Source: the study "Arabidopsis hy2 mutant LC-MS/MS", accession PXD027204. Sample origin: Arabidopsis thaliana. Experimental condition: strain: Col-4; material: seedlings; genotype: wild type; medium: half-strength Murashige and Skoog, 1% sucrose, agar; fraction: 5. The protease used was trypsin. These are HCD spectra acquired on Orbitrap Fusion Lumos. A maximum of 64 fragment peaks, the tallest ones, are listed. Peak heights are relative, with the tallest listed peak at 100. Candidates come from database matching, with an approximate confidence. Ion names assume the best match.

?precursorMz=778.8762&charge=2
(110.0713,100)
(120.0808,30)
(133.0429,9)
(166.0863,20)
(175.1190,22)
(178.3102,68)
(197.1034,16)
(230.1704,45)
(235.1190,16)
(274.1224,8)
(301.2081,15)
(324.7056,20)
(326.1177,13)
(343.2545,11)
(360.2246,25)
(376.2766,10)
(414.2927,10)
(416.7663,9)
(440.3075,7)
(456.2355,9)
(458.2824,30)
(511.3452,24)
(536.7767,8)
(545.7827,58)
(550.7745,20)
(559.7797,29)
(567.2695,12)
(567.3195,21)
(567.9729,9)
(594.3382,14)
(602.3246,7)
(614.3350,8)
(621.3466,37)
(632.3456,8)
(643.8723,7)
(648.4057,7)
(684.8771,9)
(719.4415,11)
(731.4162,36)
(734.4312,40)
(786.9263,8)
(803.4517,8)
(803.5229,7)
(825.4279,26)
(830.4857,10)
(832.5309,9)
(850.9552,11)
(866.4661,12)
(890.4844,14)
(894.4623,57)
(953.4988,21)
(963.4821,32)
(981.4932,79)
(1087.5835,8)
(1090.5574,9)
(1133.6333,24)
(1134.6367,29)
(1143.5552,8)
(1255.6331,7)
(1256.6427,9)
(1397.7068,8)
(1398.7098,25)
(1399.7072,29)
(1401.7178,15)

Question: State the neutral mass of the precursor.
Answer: 1555.738 Da. Working: subtract the proton mass 1.00728 from the m/z, then multiply by 2.

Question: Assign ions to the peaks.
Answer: y1 (166.09); y2 (326.12); b1 (343.25); b2 (458.28); b3 (621.35); b4 (734.43); b5 (894.46); b6 (981.49); b7(2+) (559.78); b6-18 (963.48); b7-18(2+) (550.77); a5 (866.47); a6 (953.50); immonium H (110.07); immonium F (120.08); immonium C(cam) (133.04); tag ion (230.17)

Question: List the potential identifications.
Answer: [+229.1629]-IDYLC[+57.0215]SHLC[+57.0215]F - 99%